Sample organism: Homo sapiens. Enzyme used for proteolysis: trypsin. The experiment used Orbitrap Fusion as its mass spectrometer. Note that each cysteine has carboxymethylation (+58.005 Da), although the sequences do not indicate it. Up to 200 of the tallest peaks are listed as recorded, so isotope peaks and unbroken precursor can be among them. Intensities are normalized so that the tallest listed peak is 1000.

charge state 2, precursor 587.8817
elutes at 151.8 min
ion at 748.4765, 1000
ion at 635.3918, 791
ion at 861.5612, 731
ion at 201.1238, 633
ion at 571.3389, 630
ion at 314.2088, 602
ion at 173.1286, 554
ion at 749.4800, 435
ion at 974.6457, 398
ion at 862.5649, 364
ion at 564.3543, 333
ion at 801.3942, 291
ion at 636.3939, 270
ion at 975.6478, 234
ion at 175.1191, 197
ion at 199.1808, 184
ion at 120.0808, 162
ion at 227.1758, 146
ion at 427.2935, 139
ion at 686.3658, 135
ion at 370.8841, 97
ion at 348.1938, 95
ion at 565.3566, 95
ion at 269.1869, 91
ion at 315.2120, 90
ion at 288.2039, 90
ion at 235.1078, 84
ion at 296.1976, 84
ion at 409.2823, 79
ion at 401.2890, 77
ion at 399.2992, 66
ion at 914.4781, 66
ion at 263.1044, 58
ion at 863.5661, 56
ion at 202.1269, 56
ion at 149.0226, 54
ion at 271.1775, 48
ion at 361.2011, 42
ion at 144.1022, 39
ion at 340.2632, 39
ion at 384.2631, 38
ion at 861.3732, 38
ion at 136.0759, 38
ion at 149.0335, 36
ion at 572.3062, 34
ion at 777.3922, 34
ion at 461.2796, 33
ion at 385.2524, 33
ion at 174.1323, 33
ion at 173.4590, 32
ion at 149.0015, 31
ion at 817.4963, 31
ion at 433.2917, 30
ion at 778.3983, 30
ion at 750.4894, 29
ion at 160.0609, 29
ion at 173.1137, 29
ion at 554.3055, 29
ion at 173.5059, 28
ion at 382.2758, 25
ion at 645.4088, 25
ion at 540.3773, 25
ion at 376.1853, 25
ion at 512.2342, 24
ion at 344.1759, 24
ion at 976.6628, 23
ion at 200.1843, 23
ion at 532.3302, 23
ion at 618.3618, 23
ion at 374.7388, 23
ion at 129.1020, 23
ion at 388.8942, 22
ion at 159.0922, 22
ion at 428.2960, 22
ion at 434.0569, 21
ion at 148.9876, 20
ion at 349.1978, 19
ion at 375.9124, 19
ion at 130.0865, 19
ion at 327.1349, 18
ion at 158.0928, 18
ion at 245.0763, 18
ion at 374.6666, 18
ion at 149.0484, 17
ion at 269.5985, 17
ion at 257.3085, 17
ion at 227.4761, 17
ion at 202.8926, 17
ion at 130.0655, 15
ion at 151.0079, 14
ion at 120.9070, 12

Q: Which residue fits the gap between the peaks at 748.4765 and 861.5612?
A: That is a gap of 113.0847, so it matches leucine or isoleucine (L/I) (residue mass 113.0841).

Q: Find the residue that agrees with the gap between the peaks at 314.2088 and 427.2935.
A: A residue mass of 113.0841, that of leucine or isoleucine (L/I), matches the observed gap of 113.0847.

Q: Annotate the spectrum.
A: 136.08 -> immonium Y | 158.09 -> y(1)-NH3 | 173.13 -> a(2) | 174.13 -> a(2) isotope | 175.12 -> y(1) | 199.18 -> int(LL-CO) | 200.18 -> int(LL-CO) isotope | 201.12 -> b(2) | 202.13 -> b(2) isotope | 227.18 -> int(LL) | 235.11 -> int(AY) | 271.18 -> y(2)-NH3 | 288.20 -> y(2) | 296.20 -> b(3)-H2O | 314.21 -> b(3) | 315.21 -> b(3) isotope | 340.26 -> int(LLL) | 348.19 -> int(LAY) | 349.20 -> int(LAY) isotope | 374.74 -> y(6)^2+ | 384.26 -> y(3)-NH3 | 399.30 -> a(4) | 401.29 -> y(3) | 409.28 -> b(4)-H2O | 427.29 -> b(4) | 428.30 -> b(4) isotope | 461.28 -> int(LLAY) | 540.38 -> b(5) | 564.35 -> y(4) | 565.36 -> y(4) isotope | 618.36 -> y(5)-NH3 | 635.39 -> y(5) | 636.39 -> y(5) isotope | 748.48 -> y(6) | 749.48 -> y(6) isotope | 750.49 -> y(6) 2nd isotope | 861.56 -> y(7) | 862.56 -> y(7) isotope | 863.57 -> y(7) 2nd isotope | 974.65 -> y(8) | 975.65 -> y(8) isotope

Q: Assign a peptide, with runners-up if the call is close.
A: SLLLLAYLIR
Confidence: 0.99

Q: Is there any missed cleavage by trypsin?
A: None present.

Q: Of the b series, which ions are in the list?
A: b2, b3, b4 and b5.

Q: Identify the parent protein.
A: Clathrin interactor 1 (CLINT1, Q14677), residues 82 to 91.